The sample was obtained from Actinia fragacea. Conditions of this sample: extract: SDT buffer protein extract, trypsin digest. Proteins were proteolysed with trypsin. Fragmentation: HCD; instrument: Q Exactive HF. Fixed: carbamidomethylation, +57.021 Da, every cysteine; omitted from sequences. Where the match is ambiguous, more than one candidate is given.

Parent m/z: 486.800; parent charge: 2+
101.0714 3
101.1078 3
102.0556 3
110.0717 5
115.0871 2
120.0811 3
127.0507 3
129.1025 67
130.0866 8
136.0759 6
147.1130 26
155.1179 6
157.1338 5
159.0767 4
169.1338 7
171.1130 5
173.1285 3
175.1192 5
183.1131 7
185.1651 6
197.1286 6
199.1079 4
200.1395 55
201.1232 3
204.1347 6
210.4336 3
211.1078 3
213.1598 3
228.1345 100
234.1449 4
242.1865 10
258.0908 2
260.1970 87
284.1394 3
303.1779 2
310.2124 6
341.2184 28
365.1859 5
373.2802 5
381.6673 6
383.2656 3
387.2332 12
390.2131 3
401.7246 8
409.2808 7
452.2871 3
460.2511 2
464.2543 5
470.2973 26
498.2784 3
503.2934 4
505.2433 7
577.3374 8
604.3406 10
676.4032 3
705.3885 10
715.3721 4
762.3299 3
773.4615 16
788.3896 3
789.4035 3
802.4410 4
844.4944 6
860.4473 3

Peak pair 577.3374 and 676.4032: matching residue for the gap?
The separation is 99.0658, consistent with valine (V) at residue mass 99.0684.

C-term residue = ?
Lysine, K.

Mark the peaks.
y1 +K at 147.1130; y2 +S at 234.1449; y3 +M at 365.1859; y4 +V at 464.2543; y5 +L at 577.3374; y6 +V at 676.4032; y7 +P at 773.4615; y7^2 at 387.2332; y8 +A at 844.4944; b2 +KA at 200.1395; y1-H2O at 129.1025; y1-NH3 at 130.0866; b2-NH3 at 183.1131; a1 at 101.1078; internal PVL at 310.2124; internal PVLV at 409.2808

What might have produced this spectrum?
KAPVLVMSK (secure)

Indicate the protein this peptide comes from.
Cytoplasmic dynein 1 intermediate chain 2-like (LOC116300080, A0A6P8IDY1, Actinia tenebrosa), residues 103 to 111.